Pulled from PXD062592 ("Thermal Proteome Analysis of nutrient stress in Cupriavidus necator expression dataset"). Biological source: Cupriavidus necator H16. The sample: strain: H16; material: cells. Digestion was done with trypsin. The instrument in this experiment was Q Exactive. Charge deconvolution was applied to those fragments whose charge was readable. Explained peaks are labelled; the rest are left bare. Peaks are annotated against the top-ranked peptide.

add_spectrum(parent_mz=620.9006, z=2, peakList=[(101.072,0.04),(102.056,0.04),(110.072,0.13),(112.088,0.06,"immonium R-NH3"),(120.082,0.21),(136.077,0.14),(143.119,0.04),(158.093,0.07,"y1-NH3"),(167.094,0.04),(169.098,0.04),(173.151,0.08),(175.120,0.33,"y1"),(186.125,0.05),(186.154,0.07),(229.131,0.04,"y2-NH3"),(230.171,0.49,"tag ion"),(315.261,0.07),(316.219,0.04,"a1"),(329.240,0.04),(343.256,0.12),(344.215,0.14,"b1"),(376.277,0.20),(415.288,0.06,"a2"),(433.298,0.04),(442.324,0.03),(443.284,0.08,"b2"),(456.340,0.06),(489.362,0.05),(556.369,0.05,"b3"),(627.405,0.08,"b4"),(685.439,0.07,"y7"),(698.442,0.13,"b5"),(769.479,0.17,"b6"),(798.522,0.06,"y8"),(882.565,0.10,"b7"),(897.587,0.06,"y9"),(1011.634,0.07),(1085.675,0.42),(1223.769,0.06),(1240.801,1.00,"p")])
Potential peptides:
1) (tmt)-NVIAAALLAR, 99%
Modifications: a TMT 6/10/11-plex tag on the N-terminus; Elemental formula: C53[13C]4H102N15[15N]O14; Precursor mass error: +0.0 ppm; Matched intensity: 60%; Bonds covered: 8 of 9; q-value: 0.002; Residues the ladder does not order: L8-A9